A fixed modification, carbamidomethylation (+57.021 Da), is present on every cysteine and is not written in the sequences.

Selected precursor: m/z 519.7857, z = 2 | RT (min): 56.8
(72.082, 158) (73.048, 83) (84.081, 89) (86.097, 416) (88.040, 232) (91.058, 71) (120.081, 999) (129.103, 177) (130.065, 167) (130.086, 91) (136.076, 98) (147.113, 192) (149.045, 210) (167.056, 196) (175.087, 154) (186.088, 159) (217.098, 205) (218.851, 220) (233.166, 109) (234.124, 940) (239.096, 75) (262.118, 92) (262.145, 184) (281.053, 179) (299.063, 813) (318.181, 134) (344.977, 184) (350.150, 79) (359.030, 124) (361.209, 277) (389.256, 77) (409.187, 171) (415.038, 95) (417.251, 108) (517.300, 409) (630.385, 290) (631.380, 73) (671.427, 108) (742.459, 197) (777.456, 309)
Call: NFFIGVVDK [almost certain]
Modified residues: none
Calculated monoisotopic mass: 1037.5546 Da
Error: +2.2 ppm
Share of listed intensity explained: 59%
Bonds covered: 6 of 8
Residues the ladder does not order: N1-F2, G5-V6
Fragment matches: 147.113 = y1 +K; 262.145 = y2 +D; 361.209 = y3 +V; 517.300 = y5 +GV; 630.385 = y6 +I; 777.456 = y7 +F; 262.118 = b2 +NF; 409.187 = b3 +F; 129.103 = y1-18; 130.086 = y1-17; 234.124 = a2; 318.181 = int. FIG; 417.251 = int. FIGV; 72.082 = imm(V); 84.081 = imm(K-17); 86.097 = imm(L/I); 88.040 = imm(D); 120.081 = imm(F)

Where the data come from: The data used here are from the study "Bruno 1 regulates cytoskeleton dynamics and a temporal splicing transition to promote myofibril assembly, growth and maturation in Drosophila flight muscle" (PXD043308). The sample under study is from Drosophila melanogaster. Dissected flight muscle (30 flies per sample) processed with iST kit (trypsin); peptides separated on 25 cm C18 nanoLC column, 100 min gradient; Q Exactive HF, data-dependent top-10 acquisition, label-free. Sample conditions: material: flight muscle. The protease used was trypsin. Instrument = Q Exactive HF; fragmentation = HCD.